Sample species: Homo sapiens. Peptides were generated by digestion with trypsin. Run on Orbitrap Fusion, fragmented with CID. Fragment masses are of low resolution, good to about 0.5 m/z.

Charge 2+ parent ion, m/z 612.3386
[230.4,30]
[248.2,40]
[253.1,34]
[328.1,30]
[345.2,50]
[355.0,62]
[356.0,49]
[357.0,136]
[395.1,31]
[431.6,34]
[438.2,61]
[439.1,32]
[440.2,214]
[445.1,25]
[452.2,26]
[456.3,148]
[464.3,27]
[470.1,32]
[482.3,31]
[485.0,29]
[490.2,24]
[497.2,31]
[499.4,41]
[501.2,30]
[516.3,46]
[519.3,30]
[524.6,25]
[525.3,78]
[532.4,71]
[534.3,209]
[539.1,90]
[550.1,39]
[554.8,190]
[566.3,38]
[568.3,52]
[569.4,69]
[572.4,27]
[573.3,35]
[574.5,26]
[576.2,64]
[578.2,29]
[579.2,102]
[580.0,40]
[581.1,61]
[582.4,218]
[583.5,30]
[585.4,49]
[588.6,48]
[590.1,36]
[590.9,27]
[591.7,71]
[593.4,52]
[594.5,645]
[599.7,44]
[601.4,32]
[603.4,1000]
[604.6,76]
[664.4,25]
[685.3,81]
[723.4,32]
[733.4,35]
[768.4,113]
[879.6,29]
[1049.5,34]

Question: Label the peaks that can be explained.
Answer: 603.4 precursor-H2O(2+), 440.2 y7(2+) or b6(2+), 456.3 y4-NH3, 733.4 b4-H2O, 1049.5 b7, 501.2 b2, 664.4 b3

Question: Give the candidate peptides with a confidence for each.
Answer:
1. [TMT6plex]-DRYSAGK[Acetyl]R | 90%

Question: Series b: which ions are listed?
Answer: b2, b3 and b7.

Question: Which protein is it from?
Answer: Probable ATP-dependent RNA helicase DDX5 (DDX5, P17844), residues 495 to 502.

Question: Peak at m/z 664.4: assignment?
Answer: What appears at m/z 664.4 is b3, namely the first 3 residues (DRY), charge 1+.